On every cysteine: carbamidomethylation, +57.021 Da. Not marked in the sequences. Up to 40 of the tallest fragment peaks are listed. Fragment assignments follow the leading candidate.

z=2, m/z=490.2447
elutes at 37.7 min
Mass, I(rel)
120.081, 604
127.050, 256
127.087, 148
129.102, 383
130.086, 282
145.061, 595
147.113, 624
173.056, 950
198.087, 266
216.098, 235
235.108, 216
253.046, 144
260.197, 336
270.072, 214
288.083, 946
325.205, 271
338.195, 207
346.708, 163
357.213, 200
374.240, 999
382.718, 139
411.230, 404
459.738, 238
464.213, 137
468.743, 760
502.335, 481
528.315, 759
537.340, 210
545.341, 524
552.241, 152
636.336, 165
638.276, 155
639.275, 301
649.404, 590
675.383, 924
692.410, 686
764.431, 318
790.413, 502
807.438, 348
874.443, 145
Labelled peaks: 147.113 -> y1; 260.197 -> y2; 374.240 -> y3; 545.341 -> y4; 692.410 -> y5; 346.708 -> y5²⁺; 807.438 -> y6; 173.056 -> b2; 288.083 -> b3; 129.102 -> y1-H2O; 130.086 -> y1-NH3; 357.213 -> y3-NH3; 528.315 -> y4-NH3; 675.383 -> y5-NH3; 338.195 -> y5-NH3²⁺; 790.413 -> y6-NH3; 270.072 -> b3-H2O; 145.061 -> a2; 120.081 -> F immonium
Call: DGDFK[Carbamyl]NLK
Probability correct: 0.90
Close rivals: none
PTMs: carbamylation on K5 | Elemental formula: C42H66N12O15 | Precursor mass error: -2.3 ppm | Protein: Decorin (DCN, P07585) | Residues: 98-105 | Order not shown by the fragments: D1-G2

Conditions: The sample was taken from Homo sapiens. Digestion of the proteins employed trypsin. Instrument and fragmentation method: Orbitrap Fusion Lumos, HCD.